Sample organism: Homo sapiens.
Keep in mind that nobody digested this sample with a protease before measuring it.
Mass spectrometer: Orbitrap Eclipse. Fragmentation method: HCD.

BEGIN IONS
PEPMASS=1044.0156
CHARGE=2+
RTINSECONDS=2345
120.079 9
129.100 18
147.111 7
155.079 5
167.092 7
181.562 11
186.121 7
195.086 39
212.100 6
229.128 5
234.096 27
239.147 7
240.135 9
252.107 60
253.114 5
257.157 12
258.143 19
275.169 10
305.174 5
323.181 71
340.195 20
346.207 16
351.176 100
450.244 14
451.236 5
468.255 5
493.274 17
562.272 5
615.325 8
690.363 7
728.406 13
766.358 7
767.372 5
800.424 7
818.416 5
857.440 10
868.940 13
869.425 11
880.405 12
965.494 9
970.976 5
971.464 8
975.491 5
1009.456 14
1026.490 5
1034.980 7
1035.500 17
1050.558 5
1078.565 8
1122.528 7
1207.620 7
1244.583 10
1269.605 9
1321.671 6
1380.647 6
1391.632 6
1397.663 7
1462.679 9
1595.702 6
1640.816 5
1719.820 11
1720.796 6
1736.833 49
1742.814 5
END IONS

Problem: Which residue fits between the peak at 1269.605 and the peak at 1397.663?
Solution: The two peaks differ by 128.058; this matches glutamine (Q), residue mass 128.059.

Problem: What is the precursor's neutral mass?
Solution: M = (m/z − 1.00728) × 2 = 2086.017 Da.

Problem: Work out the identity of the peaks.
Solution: 351.176 [b4+], 323.181 [a4+], 252.107 [b3+], 1736.833 [y16+], 195.086 [b2+], 234.096 [b3-H2O+], 340.195 [int. PGGK], 258.143 [y2-NH3+], 129.100 [y1-H2O+], 1035.500 [precursor-NH3++], 493.274 [y4+], 346.207 [y3+], 1009.456 [y9+], 868.940 [y16++], 880.405 [y8+], 257.157 [y2-H2O+], 1719.820 [y16-NH3+], 275.169 [y2+], 120.079 [imm. F], 1269.605 [y11+], 965.494 [b10+], 1078.565 [b11+], 615.325 [int. PGGKQF], 800.424 [b9-H2O+], 766.358 [y7+], 167.092 [a2+], 1122.528 [y10+], 147.111 [y1+], 186.121 [int. GK], 690.363 [b8+], 1397.663 [y12+], 1207.620 [b12+], 1321.671 [b13+], 1380.647 [y12-NH3+], 212.100 [int. PGG], 562.272 [b7+], 975.491 [y19++], 155.079 [int. PG], 818.416 [b9+], 468.255 [int. PGGKQ], 970.976 [b19++]

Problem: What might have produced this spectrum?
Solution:
1) HGGVPGGKQFIENGSEFAQK | 0.99

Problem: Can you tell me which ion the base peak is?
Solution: For m/z 351.176, the assignment is b4+: the first 4 residues (HGGV), charge 1+.

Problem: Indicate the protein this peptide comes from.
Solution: Extracellular glycoprotein lacritin (LACRT, Q9GZZ8), residues 107 to 126.

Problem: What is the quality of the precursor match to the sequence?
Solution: A theoretical m/z of 1044.0189 puts the error at -3.1 ppm.

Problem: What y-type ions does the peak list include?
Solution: y1, y2, y3, y4, y7, y8, y9, y10, y11, y12, y16 and y19.